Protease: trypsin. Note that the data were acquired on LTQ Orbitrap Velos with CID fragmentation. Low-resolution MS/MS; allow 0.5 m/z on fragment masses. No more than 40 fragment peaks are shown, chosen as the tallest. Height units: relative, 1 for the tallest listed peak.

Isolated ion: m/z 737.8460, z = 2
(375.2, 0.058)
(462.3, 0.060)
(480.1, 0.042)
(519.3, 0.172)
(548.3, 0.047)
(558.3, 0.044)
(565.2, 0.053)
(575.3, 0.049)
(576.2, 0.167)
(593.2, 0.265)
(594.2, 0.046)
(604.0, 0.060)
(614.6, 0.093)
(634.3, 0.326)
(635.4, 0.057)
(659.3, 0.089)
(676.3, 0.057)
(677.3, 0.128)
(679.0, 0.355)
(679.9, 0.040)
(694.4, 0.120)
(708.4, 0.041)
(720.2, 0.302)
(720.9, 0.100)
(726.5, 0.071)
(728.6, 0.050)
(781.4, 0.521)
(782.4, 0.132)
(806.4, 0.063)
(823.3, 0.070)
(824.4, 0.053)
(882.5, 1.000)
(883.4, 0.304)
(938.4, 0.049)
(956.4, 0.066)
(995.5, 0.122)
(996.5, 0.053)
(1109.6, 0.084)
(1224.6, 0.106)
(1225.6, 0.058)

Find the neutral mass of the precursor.
It is 1473.677 Da, since (m/z − 1.00728) × 2 gives that value.

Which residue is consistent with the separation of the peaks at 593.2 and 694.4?
Peak-to-peak difference 101.2; matches threonine (T), residue mass 101.0.

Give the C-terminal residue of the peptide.
Arginine (R)

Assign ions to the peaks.
y3 = 375.2; b4 = 480.1; y5 = 519.3; b5-H2O = 575.3; b5-NH3 = 576.2; b5 = 593.2; b5 M+1 = 594.2; y6 = 634.3; y6 M+1 = 635.4; b6-H2O = 676.3; b6-NH3 = 677.3; b6 = 694.4; y7 = 781.4; y7 M+1 = 782.4; b7-H2O = 823.3; y8 = 882.5; y8 M+1 = 883.4; b8-H2O = 938.4; b8 = 956.4; y9 = 995.5; y10 = 1109.6; y11 = 1224.6; y11 M+1 = 1225.6

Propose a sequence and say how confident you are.
SYDNLTFDGSSIR
Confidence: confident
Other contenders: none in contention

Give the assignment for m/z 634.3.
m/z 634.3 is y6: the last 6 residues (DGSSIR), charge 1+.

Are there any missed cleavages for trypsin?
No site was missed.

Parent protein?
Glutamine synthetase (GRAN_3222, A0A4Q0SYR8, Granulicella sibirica), residues 77 to 89.

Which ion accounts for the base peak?
The ion at m/z 882.5 is y8, corresponding to the last 8 residues (TFDGSSIR), charge 1+.